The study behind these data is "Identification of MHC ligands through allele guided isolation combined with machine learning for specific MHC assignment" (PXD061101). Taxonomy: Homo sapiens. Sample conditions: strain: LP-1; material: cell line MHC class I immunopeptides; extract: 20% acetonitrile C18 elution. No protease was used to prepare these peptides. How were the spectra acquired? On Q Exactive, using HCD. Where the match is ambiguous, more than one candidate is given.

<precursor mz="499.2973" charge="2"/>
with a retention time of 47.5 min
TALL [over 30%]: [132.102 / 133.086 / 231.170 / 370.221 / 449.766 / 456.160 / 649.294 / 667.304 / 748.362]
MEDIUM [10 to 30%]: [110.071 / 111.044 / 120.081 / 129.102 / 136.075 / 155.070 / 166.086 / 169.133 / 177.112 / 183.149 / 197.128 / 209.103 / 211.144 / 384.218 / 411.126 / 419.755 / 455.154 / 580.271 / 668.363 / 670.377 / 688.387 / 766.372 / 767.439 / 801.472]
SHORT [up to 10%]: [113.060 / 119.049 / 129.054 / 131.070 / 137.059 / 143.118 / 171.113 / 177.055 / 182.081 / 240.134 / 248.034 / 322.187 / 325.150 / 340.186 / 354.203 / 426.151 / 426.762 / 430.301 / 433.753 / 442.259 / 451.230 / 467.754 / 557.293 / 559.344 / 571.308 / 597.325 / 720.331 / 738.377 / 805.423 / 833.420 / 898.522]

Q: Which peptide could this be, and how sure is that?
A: VPLEEKAVL
How sure: 90%

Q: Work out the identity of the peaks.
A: 132.102 = y1; 169.133 = a2; 197.128 = b2; 231.170 = y2; 340.186 = b6-NH3^2; 384.218 = b7^2; 430.301 = y4; 433.753 = b8^2; 449.766 = y8^2; 559.344 = y5; 597.325 = internal PLEEK; 668.363 = internal PLEEKA; 670.377 = y6-H2O; 688.387 = y6; 801.472 = y7; 898.522 = y8